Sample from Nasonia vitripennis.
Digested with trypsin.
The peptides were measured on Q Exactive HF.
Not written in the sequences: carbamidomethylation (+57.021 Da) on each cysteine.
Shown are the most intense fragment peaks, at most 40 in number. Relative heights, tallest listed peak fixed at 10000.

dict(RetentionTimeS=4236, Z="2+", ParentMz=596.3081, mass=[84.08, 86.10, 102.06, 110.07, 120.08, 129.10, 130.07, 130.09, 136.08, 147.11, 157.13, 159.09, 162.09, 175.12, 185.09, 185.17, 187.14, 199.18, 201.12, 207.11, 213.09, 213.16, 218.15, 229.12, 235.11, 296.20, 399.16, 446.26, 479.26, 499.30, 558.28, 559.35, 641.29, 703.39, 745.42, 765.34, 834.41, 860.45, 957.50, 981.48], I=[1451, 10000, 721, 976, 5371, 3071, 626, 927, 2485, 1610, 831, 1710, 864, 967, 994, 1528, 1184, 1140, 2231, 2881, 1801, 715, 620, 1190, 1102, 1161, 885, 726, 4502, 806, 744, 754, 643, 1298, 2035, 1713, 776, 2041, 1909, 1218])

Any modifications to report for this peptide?
No, none.

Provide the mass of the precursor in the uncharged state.
The neutral mass is 1190.602 Da, from (m/z − 1.00728) × 2.

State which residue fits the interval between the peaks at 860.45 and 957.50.
The distance between the peaks is 97.05, which fits the residue mass of proline (P), 97.05.

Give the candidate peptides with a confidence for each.
FSPDWIEVAK - very strong

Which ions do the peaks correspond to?
y1 (147.11), y2 (218.15), y4 (446.26), y6 (745.42), y7 (860.45), y8 (957.50), y8(2+) (479.26), b2 (235.11), y1-H2O (129.10), y1-NH3 (130.09), y2-NH3 (201.12), a2 (207.11), internal-SP (185.09), internal-PD (213.09), internal-EV (229.12), internal-PDW (399.16), internal-PDWIE (641.29), imm(K-NH3) (84.08), imm(L/I) (86.10), imm(E) (102.06), imm(F) (120.08), imm(W) (159.09)

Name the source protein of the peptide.
non-specific serine/threonine protein kinase (A0A7M7T6N7), residues 3004 to 3013 (other genes whose proteins hold it: 9).

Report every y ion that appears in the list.
y1, y2, y4, y6, y7 and y8.

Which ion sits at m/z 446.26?
m/z 446.26 = y4; the last 4 residues (EVAK), charge 1+.